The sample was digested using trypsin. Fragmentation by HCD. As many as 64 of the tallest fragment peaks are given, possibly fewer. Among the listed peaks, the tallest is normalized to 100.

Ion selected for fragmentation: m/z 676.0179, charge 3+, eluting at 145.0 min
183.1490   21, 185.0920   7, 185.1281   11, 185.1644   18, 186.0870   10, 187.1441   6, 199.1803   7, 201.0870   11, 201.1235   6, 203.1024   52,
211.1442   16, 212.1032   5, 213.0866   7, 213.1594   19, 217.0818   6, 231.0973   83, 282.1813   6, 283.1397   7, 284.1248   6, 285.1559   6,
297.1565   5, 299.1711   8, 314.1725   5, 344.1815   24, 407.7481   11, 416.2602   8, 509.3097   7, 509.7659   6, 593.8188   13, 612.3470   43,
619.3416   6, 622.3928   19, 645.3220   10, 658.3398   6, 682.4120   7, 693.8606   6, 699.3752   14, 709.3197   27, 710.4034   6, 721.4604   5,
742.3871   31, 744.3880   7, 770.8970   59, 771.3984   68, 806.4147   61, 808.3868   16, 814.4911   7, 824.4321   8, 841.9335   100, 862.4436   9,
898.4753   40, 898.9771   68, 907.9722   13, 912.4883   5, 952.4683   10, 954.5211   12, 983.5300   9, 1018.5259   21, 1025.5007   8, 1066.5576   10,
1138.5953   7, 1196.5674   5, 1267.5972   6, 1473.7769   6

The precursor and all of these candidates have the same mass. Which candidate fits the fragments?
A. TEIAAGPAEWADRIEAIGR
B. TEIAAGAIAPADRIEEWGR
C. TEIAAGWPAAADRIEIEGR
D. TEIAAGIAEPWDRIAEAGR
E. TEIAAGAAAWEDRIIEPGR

It's A: TEIAAGPAEWADRIEAIGR.

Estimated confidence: almost certain, 99%
Ion assignments:
185.1281: IA internal
201.0870: AE internal
203.1024: a2
213.0866: b2-H2O
231.0973: b2
297.1565: AAGP internal
314.1725: EIA internal
344.1815: b3
407.7481: y7 2+
416.2602: y4
593.8188: y10 2+
658.3398: y11 2+
693.8606: y12 2+
742.3871: y13 2+
770.8970: y14 2+
771.3984: y14 2+ isotope
806.4147: y15 2+
814.4911: y7
841.9335: y16 2+
898.4753: y17 2+
898.9771: y17 2+ isotope
912.4883: y8-NH3
983.5300: y9-NH3